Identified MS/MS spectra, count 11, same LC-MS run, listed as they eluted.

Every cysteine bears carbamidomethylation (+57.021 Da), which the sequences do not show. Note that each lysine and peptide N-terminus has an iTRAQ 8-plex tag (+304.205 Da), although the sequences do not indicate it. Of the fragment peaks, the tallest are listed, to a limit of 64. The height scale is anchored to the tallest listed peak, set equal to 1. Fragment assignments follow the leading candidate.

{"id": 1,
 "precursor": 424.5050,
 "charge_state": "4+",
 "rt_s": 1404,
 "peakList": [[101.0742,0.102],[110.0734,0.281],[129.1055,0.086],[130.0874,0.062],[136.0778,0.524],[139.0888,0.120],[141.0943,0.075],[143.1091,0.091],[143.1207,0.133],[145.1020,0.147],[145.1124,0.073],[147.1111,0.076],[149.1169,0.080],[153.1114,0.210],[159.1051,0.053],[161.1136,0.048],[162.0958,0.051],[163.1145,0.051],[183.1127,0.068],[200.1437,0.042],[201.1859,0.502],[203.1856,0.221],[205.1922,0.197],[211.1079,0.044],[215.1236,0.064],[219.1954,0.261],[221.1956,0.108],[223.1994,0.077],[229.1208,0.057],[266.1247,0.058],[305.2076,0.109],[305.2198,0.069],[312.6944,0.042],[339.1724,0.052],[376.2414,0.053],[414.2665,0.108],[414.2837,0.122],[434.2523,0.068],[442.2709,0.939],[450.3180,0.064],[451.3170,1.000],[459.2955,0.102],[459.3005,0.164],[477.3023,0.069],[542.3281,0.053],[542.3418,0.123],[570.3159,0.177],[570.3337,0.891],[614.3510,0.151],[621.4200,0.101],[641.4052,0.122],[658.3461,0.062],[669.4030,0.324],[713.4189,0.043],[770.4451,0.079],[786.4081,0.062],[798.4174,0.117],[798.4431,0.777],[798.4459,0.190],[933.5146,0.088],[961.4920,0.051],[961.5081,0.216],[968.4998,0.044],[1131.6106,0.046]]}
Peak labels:
| m/z | ion |
|---|---|
| 451.32 | y1 |
| 621.42 | y3 |
| 442.27 | b1 |
| 570.33 | b2 |
| 669.40 | b3 |
| 798.44 | b4 |
| 961.51 | b5 |
| 1131.61 | b7 |
| 414.28 | a1 |
| 542.34 | a2 |
| 641.41 | a3 |
| 770.45 | a4 |
| 933.51 | a5 |
| 211.11 | internal-VE-H2O |
| 229.12 | internal-VE |
| 110.07 | imm(H) |
| 136.08 | imm(Y) |
Potential peptides:
  HQVEYLGLK (confidence 99%)
Mods: only the fixed ones
Explained intensity: 54%
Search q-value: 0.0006

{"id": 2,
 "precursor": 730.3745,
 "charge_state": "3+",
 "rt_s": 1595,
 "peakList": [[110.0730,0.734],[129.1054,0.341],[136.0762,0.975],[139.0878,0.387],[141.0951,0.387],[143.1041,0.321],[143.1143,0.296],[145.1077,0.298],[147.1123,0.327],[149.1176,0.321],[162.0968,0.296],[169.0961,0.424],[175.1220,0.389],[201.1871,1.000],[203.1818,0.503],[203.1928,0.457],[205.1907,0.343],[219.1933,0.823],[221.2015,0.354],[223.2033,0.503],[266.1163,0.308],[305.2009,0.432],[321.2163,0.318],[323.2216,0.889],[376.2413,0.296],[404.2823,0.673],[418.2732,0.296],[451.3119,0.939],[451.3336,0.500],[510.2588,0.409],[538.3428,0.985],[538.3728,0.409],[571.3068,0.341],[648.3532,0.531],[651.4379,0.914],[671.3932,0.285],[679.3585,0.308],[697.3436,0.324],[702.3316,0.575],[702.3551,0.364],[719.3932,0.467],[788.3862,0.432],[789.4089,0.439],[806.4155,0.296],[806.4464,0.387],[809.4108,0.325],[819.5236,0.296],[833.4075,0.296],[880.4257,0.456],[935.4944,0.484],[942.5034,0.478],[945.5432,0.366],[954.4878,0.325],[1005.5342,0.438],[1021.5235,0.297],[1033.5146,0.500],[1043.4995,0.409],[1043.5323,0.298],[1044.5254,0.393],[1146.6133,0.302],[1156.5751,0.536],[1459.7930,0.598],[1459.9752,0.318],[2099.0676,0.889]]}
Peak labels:
| m/z | ion |
|---|---|
| 175.12 | y1 |
| 510.26 | y4 |
| 809.41 | y7 |
| 1043.50 | y9 |
| 571.31 | b2 |
| 702.36 | b3 |
| 1033.51 | b6 |
| 1146.61 | b7 |
| 110.07 | imm(H) |
| 136.08 | imm(Y) |
Potential peptides:
  HEMPPHIYAIADTAYR (confidence 90%)
Mods: only the fixed ones
Explained intensity: 16%
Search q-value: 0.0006
Source protein: Myosin heavy chain 11 (MYH11, A0ABI7XLU1)

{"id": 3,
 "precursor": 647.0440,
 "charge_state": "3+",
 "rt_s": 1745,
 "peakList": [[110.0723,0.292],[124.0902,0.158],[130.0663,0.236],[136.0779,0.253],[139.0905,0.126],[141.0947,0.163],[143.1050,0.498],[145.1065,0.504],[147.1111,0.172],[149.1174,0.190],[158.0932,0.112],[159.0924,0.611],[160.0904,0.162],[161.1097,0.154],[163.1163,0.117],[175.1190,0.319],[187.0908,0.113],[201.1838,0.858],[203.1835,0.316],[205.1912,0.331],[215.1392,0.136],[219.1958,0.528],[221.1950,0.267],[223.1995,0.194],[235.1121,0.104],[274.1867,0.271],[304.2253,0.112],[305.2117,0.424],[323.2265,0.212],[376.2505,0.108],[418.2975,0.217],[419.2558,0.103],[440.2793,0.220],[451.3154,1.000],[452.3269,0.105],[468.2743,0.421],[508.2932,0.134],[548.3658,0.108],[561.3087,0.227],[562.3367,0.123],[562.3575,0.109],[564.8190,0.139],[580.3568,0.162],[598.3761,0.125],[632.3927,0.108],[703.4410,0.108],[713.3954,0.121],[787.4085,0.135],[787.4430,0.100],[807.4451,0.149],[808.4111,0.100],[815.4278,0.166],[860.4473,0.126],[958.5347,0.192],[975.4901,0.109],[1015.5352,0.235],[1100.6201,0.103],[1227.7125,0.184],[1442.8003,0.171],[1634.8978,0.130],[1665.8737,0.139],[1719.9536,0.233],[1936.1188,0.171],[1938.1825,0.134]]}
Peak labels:
| m/z | ion |
|---|---|
| 175.12 | y1 |
| 274.19 | y2 |
| 975.49 | y8 |
| 418.30 | b1 |
| 158.09 | y1-NH3 |
| 159.09 | imm(W) |
| 305.21 | cleaved tag |
Potential peptides:
  INKDWLEGTVR (confidence 90%)
Mods: only the fixed ones
Explained intensity: 15%
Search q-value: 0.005
Source protein: Neutrophil cytosolic factor 4 (FAM151B, A0ABI8AB94)

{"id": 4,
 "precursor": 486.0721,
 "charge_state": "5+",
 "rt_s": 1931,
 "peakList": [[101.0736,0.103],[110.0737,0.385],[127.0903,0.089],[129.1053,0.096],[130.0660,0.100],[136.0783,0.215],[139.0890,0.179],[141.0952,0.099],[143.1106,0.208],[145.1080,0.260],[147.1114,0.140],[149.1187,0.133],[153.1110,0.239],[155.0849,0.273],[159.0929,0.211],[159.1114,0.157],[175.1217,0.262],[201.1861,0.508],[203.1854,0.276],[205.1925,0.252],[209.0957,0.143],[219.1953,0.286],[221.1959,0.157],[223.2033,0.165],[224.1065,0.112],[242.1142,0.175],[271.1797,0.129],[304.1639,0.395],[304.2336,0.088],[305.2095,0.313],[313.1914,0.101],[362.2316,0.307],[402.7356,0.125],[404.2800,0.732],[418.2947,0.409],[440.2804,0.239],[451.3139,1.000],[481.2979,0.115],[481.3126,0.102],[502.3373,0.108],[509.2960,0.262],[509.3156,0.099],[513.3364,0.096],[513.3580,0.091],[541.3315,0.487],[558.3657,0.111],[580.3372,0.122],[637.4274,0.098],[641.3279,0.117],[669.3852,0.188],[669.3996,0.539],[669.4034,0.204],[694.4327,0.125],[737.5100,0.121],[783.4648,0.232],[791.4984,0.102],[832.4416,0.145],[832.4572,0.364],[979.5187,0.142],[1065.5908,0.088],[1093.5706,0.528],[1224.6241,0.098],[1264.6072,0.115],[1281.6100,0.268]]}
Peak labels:
| m/z | ion |
|---|---|
| 451.31 | y1 |
| 637.43 | y3 |
| 694.43 | y4 |
| 791.50 | y5 |
| 404.28 | b1 |
| 541.33 | b2 |
| 669.40 | b3 |
| 832.46 | b4 |
| 979.52 | b5 |
| 1093.57 | b6 |
| 1224.62 | b7 |
| 1281.61 | b8 |
| 641.33 | b8++ |
| 1264.61 | b8-NH3 |
| 513.34 | a2 |
| 242.11 | internal-PGS |
| 110.07 | imm(H) |
| 136.08 | imm(Y) |
| 305.21 | cleaved tag |
Potential peptides:
  VHQYFNMGLIQPGSVK (confidence 99%)
Mods: only the fixed ones
Explained intensity: 42%
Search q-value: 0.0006
Source protein: Complement C3 (C3, A0ABI8ASK7)

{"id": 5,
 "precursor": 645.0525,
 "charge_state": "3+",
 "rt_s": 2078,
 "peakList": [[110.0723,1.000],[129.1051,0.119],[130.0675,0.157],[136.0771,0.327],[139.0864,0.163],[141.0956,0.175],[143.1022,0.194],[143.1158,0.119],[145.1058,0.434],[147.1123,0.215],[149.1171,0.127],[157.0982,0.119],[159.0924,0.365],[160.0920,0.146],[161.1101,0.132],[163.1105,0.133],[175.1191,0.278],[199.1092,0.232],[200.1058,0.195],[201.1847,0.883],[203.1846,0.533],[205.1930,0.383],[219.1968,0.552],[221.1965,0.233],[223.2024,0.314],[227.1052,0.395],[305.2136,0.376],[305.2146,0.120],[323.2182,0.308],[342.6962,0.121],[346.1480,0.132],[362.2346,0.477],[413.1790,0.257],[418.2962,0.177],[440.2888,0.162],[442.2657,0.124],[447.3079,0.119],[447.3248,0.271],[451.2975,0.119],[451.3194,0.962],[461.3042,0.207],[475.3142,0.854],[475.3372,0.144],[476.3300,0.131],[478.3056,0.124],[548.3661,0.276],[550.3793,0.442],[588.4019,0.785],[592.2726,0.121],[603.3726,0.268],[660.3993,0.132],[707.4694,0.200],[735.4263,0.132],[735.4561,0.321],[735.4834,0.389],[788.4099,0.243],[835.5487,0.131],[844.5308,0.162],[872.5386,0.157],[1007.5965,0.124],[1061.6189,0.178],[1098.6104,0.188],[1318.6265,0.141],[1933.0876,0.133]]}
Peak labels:
| m/z | ion |
|---|---|
| 451.32 | y1 |
| 550.38 | y2 |
| 835.55 | y4 |
| 1061.62 | y6 |
| 362.23 | b1 |
| 475.31 | b2 |
| 588.40 | b3 |
| 735.48 | b4 |
| 872.54 | b5 |
| 1098.61 | b7 |
| 447.32 | a2 |
| 844.53 | a5 |
| 413.18 | internal-PEW |
| 110.07 | imm(H) |
| 159.09 | imm(W) |
| 305.21 | cleaved tag |
Potential peptides:
  GLLFHPEWVVK (confidence 99%)
Mods: only the fixed ones
Explained intensity: 40%
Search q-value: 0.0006
Source protein: Importin N-terminal domain-containing protein (TNPO2, A0ABI8AKC3)

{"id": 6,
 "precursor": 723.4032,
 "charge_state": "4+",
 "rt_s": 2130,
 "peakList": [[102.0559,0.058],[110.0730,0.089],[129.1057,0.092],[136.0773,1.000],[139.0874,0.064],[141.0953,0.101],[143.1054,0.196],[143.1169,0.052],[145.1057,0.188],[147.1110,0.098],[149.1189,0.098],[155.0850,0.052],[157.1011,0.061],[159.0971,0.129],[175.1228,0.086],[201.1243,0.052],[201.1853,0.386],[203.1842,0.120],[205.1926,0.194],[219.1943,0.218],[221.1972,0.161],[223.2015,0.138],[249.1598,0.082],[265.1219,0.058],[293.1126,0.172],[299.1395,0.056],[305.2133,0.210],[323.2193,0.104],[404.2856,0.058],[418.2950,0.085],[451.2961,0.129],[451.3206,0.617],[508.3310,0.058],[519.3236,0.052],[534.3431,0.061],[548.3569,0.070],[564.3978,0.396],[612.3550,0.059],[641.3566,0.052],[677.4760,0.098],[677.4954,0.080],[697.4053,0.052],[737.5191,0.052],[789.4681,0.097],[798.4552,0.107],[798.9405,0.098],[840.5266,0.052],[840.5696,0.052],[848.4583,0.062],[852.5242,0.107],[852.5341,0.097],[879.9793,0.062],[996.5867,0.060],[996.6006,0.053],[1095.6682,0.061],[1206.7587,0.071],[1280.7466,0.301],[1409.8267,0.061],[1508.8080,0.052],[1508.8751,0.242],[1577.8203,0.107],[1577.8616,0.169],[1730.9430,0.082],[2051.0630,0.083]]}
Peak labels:
| m/z | ion |
|---|---|
| 451.32 | y1 |
| 564.40 | y2 |
| 677.50 | y3 |
| 737.52 | b1 |
| 852.53 | b2 |
| 996.59 | b4 |
| 1095.67 | b5 |
| 612.36 | b7++ |
| 1280.75 | b8 |
| 697.41 | b9++ |
| 1508.88 | b10 |
| 798.46 | b11++ |
| 879.98 | b12++ |
| 2051.06 | b14 |
| 1577.86 | b11-H2O |
| 265.12 | internal-YE-CO |
| 293.11 | internal-YE |
| 102.06 | imm(E) |
| 136.08 | imm(Y) |
| 305.21 | cleaved tag |
Potential peptides:
  KDSGVGAGIDSYYEYLLK (confidence 99%)
Mods: only the fixed ones
Explained intensity: 47%
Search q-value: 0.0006
Source protein: alpha-1,2-Mannosidase (EDEM3, A0ABI7WLS6)

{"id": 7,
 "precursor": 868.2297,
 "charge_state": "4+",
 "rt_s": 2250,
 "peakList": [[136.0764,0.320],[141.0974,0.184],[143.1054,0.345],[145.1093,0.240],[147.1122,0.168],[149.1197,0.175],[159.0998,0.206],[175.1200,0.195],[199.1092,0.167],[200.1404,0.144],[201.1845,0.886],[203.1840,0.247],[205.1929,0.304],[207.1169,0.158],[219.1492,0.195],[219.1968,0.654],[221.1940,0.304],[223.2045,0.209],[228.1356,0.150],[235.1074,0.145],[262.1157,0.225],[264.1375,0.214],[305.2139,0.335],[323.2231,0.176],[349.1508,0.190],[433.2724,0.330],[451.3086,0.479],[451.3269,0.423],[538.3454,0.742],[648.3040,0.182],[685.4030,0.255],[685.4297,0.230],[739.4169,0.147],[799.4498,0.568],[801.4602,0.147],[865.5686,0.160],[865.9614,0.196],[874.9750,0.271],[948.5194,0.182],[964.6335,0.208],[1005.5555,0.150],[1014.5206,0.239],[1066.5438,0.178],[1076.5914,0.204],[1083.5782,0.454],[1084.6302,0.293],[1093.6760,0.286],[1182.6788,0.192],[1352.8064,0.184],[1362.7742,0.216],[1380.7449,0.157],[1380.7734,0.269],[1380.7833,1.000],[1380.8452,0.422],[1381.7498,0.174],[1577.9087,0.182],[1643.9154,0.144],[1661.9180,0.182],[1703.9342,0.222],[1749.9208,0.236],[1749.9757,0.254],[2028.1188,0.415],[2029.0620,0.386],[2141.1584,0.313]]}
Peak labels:
| m/z | ion |
|---|---|
| 451.33 | y1 |
| 538.35 | y2 |
| 685.43 | y3 |
| 799.45 | y4 |
| 1182.68 | y8 |
| 1703.93 | y12 |
| 433.27 | b1 |
| 865.57 | b2 |
| 964.63 | b3 |
| 1093.68 | b4 |
| 1380.78 | b7 |
| 739.42 | b8++ |
| 2028.12 | b13 |
| 2141.16 | b14 |
| 1362.77 | b7-H2O |
| 1661.92 | b10-H2O |
| 1749.92 | b11-NH3 |
| 874.98 | b11-H2O++ |
| 948.52 | b12-H2O++ |
| 1005.56 | b13-H2O++ |
| 349.15 | internal-SFN |
| 305.21 | cleaved tag |
Potential peptides:
  QKVEGTEPTTSFNLFVGNLNFSK (confidence 99%)
Mods: only the fixed ones
Explained intensity: 39%
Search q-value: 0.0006
Source protein: Nucleolin (NCL, A0ABI7ZIZ4)

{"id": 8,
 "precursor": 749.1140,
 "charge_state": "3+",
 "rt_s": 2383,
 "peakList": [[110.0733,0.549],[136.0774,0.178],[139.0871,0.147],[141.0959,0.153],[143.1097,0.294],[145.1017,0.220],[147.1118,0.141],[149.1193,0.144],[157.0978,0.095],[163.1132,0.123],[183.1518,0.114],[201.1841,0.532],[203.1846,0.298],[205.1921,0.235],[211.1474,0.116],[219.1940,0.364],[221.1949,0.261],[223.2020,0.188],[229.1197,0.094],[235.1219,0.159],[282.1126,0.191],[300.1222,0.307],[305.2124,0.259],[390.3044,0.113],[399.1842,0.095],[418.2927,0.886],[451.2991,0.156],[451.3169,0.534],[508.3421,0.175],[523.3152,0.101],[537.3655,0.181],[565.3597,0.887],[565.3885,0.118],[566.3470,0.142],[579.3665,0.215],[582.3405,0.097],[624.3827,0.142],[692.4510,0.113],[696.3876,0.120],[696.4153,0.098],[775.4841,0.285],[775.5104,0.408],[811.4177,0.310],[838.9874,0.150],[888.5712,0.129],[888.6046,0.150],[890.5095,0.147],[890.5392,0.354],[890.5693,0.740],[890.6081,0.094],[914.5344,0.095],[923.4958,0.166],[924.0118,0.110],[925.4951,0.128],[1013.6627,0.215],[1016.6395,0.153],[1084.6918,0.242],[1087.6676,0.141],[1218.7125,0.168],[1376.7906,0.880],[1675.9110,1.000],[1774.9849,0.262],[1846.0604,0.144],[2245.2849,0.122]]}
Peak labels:
| m/z | ion |
|---|---|
| 451.32 | y1 |
| 508.34 | y2 |
| 579.37 | y3 |
| 692.45 | y4 |
| 890.57 | y6 |
| 914.53 | y14++ |
| 418.29 | b1 |
| 565.36 | b2 |
| 775.51 | b4 |
| 888.57 | b5 |
| 1016.64 | b6 |
| 1087.67 | b7 |
| 1218.71 | b8 |
| 390.30 | a1 |
| 537.37 | a2 |
| 110.07 | imm(H) |
| 305.21 | cleaved tag |
Potential peptides:
  LFPLIQAMHPTLAGK (confidence 99%)
Mods: only the fixed ones
Explained intensity: 36%
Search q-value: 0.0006
Source protein: Polyadenylate-binding protein (PABPC1, A0ABI7ZEA1)

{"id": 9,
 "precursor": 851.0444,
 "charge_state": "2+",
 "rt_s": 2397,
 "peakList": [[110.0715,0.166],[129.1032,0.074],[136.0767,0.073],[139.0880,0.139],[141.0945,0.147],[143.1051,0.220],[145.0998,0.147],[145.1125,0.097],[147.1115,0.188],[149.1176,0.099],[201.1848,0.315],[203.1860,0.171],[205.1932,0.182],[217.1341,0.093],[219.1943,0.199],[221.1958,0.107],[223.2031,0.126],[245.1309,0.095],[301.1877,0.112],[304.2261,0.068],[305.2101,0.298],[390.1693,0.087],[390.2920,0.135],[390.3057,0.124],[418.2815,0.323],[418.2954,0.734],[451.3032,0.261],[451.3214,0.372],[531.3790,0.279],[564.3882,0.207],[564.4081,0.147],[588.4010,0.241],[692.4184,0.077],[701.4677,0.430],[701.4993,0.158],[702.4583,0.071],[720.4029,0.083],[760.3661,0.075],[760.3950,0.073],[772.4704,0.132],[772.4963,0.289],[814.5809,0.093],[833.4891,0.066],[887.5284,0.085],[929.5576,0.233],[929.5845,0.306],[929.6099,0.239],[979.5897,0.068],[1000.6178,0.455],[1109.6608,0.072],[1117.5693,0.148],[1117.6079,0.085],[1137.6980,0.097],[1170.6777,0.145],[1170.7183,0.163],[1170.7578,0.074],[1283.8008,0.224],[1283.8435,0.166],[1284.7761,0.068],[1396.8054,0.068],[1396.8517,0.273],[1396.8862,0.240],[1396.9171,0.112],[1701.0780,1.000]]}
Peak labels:
| m/z | ion |
|---|---|
| 451.32 | y1 |
| 564.41 | y2 |
| 701.47 | y3 |
| 772.50 | y4 |
| 887.53 | y5 |
| 1170.72 | y8 |
| 1283.80 | y9 |
| 418.30 | b1 |
| 531.38 | b2 |
| 588.40 | b3 |
| 701.50 | b4 |
| 814.58 | b5 |
| 929.61 | b6 |
| 1000.62 | b7 |
| 1137.70 | b8 |
| 390.31 | a1 |
| 110.07 | imm(H) |
Potential peptides:
  ILGLLDAHLK (confidence 99%)
Mods: only the fixed ones
Explained intensity: 36%
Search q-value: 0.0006

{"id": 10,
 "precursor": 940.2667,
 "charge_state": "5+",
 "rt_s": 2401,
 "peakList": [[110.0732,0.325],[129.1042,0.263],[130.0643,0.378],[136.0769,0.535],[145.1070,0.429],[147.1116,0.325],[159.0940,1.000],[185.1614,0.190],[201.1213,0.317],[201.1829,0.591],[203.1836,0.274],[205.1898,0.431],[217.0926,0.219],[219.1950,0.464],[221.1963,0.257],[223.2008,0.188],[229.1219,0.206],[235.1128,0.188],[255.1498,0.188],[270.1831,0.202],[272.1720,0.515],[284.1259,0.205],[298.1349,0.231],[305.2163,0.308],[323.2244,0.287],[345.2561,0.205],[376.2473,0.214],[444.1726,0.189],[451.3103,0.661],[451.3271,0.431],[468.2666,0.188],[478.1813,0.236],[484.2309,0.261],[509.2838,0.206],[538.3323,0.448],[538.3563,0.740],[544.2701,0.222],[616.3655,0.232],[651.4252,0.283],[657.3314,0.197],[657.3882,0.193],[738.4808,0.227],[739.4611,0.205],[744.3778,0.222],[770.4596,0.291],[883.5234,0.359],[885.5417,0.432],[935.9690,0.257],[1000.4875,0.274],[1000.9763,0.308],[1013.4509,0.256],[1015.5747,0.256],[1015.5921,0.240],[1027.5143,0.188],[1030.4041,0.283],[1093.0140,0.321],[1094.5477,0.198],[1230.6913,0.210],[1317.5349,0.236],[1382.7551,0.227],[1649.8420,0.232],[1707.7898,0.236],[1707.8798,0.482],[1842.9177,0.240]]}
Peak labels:
| m/z | ion |
|---|---|
| 451.31 | y1 |
| 538.36 | y2 |
| 651.43 | y3 |
| 738.48 | y4 |
| 885.54 | y5 |
| 468.27 | b1 |
| 1015.59 | b3 |
| 1230.69 | b5 |
| 744.38 | b7++ |
| 1707.88 | b9 |
| 935.97 | b10++ |
| 1093.01 | b12++ |
| 444.17 | internal-AENE |
| 110.07 | imm(H) |
| 136.08 | imm(Y) |
| 159.09 | imm(W) |
Potential peptides:
  YKDQSPCYGYQWVSAENEEAYHTANLVFSLSK (confidence 90%)
Mods: only the fixed ones
Explained intensity: 32%
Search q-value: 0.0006
Source protein: Alpha-2-macroglobulin (A2M, A0ABI7YCN6)

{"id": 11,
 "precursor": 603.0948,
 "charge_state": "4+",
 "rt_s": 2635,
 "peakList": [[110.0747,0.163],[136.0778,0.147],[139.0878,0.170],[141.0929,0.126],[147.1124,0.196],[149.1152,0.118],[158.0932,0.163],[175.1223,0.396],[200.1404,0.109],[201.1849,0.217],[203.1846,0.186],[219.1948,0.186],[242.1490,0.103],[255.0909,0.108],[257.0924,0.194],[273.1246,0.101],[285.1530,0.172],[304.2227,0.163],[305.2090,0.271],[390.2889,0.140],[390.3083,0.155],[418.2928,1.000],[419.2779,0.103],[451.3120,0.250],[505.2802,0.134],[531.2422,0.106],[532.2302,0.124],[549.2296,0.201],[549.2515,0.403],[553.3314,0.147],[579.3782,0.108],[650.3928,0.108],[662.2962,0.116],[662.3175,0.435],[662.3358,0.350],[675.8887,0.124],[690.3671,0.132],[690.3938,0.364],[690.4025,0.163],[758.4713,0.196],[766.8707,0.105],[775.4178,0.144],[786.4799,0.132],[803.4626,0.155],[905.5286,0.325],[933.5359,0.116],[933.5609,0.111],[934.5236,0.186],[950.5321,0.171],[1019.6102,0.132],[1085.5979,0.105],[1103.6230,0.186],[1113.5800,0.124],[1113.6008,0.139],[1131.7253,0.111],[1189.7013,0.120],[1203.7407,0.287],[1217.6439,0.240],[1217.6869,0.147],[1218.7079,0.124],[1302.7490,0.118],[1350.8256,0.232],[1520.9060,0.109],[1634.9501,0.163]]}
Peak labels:
| m/z | ion |
|---|---|
| 175.12 | y1 |
| 549.25 | y4 |
| 662.34 | y5 |
| 775.42 | y6 |
| 418.29 | b1 |
| 1019.61 | b7 |
| 1203.74 | b9 |
| 1350.83 | b10 |
| 1520.91 | b12 |
| 1634.95 | b13 |
| 158.09 | y1-NH3 |
| 273.12 | y2-NH3 |
| 531.24 | y4-H2O |
| 390.31 | a1 |
| 285.15 | internal-LGN |
Potential peptides:
  LPPGPRPLAFLGNILQMDR (confidence 99%)
Mods: only the fixed ones
Explained intensity: 33%
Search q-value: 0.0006
Source protein: Cytochrome P450 (CYP2B6, A0A3G1CJ04)

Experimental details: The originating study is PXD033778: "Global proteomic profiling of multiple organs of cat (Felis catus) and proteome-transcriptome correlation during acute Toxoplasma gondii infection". Sampled organism(s): Felis catus. Recorded for this sample: time: 7 days post-infection. The sample was digested using trypsin. Mass spectrometer: TripleTOF 5600.